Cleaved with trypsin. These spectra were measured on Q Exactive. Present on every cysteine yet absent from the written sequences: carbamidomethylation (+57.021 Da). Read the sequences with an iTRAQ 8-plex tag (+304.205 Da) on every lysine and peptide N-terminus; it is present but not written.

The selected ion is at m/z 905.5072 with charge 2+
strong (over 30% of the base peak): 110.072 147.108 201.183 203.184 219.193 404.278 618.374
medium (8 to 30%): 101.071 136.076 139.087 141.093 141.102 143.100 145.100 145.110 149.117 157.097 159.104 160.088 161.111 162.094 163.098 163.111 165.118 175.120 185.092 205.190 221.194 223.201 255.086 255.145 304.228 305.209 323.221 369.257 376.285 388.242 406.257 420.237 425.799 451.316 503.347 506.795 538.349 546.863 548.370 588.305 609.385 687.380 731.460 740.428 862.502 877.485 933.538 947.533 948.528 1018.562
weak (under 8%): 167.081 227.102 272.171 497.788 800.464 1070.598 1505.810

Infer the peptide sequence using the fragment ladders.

The neutral mass is 1809.000 Da for the 2+ precursor at m/z 905.5072.

y fragments, read from the C-terminus, starting with one water and one proton (19.018):
y1 451.316: +432.298 = K(+304.21)
y2 538.349: +87.033 = S
y3 609.385: +71.036 = A
y4 740.428: +131.043 = M
y5 877.485: +137.057 = H
y6 948.528: +71.043 = A
Remainder from the last y ion to MH+: 861.48 = a stretch of undetermined residues

b series from the N-terminal end, starting value H+ (1.007):
b1 404.278: +403.271 = V with the terminal +304.21
b2 503.347: +99.069 = V
b3 618.374: +115.027 = D
b4 731.460: +113.086 = L/I
b5 862.502: +131.042 = M
b6 933.538: +71.036 = A
b7 1070.598: +137.060 = H

matched_peptide = VVDLMAHMASK; calculated_mass = 1809.010 Da. The mass differences alone cannot distinguish L from I.

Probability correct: 99%
Matched peaks: {"b_1": 404.278, "immonium H": 110.072, "b_3": 618.374, "y_1": 451.316, "b_4": 731.460, "b_6": 933.538, "y_3": 609.385, "b_5": 862.502, "b_2": 503.347, "y_2": 538.349, "y_4": 740.428, "a_1": 376.285, "y_5": 877.485, "y_6": 948.528, "y_8-NH3 2+": 588.305, "b_7": 1070.598}